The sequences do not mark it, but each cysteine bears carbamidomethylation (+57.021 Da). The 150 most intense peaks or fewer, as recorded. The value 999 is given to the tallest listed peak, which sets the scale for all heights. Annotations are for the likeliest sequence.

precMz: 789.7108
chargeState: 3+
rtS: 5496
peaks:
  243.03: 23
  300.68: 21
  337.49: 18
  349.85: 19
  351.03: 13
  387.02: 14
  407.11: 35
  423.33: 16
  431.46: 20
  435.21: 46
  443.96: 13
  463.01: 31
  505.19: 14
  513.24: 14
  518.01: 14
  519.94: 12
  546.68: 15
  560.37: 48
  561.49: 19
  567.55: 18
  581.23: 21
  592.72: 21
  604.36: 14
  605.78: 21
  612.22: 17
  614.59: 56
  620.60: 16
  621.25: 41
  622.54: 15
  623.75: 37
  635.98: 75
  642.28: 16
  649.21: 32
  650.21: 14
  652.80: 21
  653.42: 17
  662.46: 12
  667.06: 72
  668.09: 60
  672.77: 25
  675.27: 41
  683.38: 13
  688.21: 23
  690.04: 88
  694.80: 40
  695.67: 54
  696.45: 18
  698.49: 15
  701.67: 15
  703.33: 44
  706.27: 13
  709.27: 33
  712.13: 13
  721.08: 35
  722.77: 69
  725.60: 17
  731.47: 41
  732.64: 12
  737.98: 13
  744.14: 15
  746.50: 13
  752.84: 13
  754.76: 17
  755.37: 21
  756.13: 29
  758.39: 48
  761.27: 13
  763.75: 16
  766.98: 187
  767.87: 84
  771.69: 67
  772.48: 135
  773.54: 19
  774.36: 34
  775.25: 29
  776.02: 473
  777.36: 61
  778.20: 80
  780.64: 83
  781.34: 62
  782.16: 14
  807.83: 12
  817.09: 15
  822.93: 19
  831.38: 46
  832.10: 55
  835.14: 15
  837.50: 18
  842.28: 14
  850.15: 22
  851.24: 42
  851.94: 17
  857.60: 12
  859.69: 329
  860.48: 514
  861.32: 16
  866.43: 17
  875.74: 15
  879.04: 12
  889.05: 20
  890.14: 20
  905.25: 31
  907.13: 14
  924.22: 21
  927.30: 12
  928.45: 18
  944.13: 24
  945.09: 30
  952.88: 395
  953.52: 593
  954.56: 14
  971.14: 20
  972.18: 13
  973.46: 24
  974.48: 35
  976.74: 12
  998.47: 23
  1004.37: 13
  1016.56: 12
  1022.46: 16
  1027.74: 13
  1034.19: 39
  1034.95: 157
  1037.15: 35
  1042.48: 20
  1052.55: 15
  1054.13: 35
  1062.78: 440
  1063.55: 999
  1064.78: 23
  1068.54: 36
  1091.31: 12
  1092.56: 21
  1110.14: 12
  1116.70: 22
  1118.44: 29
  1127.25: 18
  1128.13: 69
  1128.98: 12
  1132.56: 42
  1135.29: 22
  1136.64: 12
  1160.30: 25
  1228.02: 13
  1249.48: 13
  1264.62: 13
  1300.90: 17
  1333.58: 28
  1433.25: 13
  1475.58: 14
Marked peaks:
| m/z | ion |
|---|---|
| 560.37 | y4 |
| 675.27 | y5 |
| 774.36 | y6 |
| 973.46 | y8 |
| 1333.58 | y11 |
| 731.47 | y12++ |
| 766.98 | y13++ |
| 831.38 | y14++ |
| 859.69 | y15++ |
| 952.88 | y16++ |
| 1034.95 | y17++ |
| 690.04 | y17+++ |
| 1062.78 | y18++ |
| 243.03 | b2 |
| 649.21 | b5 |
| 561.49 | y4 13C |
| 650.21 | b5 13C |
Candidate: LEGYWGEAQSLCQAVDEHLR(+6)
Posterior probability: 99%
Modifications: a heavy SILAC label on R20
Monoisotopic mass: 2366.1057 Da
Backbone bonds with an ion: 12 of 19
Organism: Mus musculus
Measured neutral mass: 2366.111 Da
Order not fixed by the main ion series: L1-E2, S10-C12, Q13-A14, E17-R20

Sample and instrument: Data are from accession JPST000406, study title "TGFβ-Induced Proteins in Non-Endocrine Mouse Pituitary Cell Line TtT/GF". The material is from Mus musculus. Recorded for this sample: strain: TtT/GF; material: cultured cells; silac mix: vehicle (light) and SB431542 TGFβ receptor I inhibitor (heavy); fraction: fraction 3. Digestion: trypsin. Instrument of acquisition: LTQ Orbitrap. Fragment m/z values are accurate only to about 0.5.